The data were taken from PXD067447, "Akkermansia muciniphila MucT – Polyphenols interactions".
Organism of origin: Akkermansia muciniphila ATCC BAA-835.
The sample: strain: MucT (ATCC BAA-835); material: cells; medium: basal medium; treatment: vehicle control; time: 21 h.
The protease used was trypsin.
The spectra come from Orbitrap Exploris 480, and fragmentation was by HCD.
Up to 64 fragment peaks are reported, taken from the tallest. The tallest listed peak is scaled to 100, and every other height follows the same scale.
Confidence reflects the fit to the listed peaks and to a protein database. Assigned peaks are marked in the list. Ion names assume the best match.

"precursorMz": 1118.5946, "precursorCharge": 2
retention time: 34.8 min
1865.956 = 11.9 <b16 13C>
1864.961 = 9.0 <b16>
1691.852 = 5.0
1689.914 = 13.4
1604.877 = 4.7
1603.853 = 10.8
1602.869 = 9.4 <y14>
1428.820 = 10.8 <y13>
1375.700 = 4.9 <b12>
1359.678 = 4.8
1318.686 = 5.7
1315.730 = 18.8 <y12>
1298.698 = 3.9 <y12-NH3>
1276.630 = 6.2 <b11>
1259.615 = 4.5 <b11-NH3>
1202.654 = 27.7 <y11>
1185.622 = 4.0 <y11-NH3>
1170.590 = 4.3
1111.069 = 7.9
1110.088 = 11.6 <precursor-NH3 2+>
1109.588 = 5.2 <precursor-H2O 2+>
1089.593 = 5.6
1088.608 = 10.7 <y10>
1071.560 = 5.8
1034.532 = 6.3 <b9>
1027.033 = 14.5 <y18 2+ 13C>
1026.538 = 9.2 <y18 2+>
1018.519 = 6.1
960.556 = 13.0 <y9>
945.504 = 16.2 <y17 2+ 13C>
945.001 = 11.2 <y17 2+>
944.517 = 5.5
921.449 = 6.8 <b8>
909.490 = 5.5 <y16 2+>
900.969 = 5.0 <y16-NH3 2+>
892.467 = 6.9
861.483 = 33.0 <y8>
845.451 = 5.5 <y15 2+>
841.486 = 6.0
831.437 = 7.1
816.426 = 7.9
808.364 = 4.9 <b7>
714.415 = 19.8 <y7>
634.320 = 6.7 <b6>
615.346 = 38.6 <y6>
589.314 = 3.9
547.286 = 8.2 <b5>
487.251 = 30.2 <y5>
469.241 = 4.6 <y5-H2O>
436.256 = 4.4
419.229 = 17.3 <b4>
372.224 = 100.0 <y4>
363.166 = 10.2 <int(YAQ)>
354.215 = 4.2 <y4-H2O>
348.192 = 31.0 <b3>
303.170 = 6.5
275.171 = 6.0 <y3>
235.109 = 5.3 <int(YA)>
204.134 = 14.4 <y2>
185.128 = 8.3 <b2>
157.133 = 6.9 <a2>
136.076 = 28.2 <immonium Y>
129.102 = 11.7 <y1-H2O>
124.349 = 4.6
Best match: ALYAQSC[Propionamide]LLNQVFVKDPAGK - fairly confident
PTMs: propionamide on C7
Calculated monoisotopic mass: 2235.1722 Da
Precursor mass error: +1.1 ppm
Share of listed intensity explained: 83%
Observed mass: 2235.175 Da